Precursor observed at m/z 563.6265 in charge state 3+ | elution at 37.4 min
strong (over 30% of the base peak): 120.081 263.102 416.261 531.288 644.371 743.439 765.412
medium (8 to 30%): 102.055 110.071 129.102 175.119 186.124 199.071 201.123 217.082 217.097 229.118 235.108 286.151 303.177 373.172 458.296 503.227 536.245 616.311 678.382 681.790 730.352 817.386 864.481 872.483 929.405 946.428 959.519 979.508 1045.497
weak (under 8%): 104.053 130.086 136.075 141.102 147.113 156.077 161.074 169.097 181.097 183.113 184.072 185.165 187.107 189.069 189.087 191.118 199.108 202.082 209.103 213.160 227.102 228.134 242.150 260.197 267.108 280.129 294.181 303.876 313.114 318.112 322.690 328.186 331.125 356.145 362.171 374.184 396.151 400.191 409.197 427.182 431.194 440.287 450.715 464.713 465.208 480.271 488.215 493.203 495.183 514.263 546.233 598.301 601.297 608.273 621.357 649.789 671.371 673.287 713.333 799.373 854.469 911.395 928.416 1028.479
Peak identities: immonium E = 102.055 | immonium M = 104.053 | internal-GM-CO = 161.074 | b2-NH3 = 169.097 | y1 = 175.119 | internal-NS-H2O = 184.072 | internal-VL-CO = 185.165 | b2 = 186.124 | internal-GM = 189.069 | internal-SE-CO = 189.087 | internal-SE-H2O = 199.071 | internal-EV-CO = 201.123 | internal-NS = 202.082 | internal-VL = 213.160 | internal-SE = 217.082 | internal-LN = 228.134 | internal-EV = 229.118 | internal-IQ = 242.150 | y2-NH3 = 286.151 | y2 = 303.177 | internal-NSE-H2O = 313.114 | internal-GME = 318.112 | y5 2+ = 322.690 | internal-VLD = 328.186 | internal-NSE = 331.125 | b4 = 374.184 | b8-H2O 2+ = 400.191 | b8 2+ = 409.197 | y3 = 416.261 | internal-GMEL = 431.194 | b9-H2O 2+ = 464.713 | b9-NH3 2+ = 465.208 | internal-MELN = 488.215 | b5 = 503.227 | y4-NH3 = 514.263 | y4 = 531.288 | b6-H2O = 598.301 | b6 = 616.311 | y5 = 644.371 | b7-NH3 = 713.333 | b7 = 730.352 | y6 = 743.439 | b8-H2O = 799.373 | b8 = 817.386 | y7-H2O = 854.469 | y7 = 872.483 | b9-H2O = 928.416 | b9-NH3 = 929.405 | b9 = 946.428 | y8 = 959.519 | b10-NH3 = 1028.479 | b10 = 1045.497
Best candidate: GKGMELNSEVLDIQR
Estimated confidence: very high
Modifications: none
Molecular formula: C70H121N21O25S
Explained intensity: 57%
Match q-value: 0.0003
Source protein: Nebulette (NEBL, O76041)
Residues: 422-436
Residues whose order the peaks leave open: G1-K2, G3-M4

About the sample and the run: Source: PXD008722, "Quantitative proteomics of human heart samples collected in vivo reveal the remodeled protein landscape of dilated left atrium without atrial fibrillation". Biological source: Homo sapiens. Sample conditions: material: right atrium biopsy; clinical group: mitral valve regurgitation; fraction: 7. Digest: trypsin. Spectra from Q Exactive, fragmentation method HCD.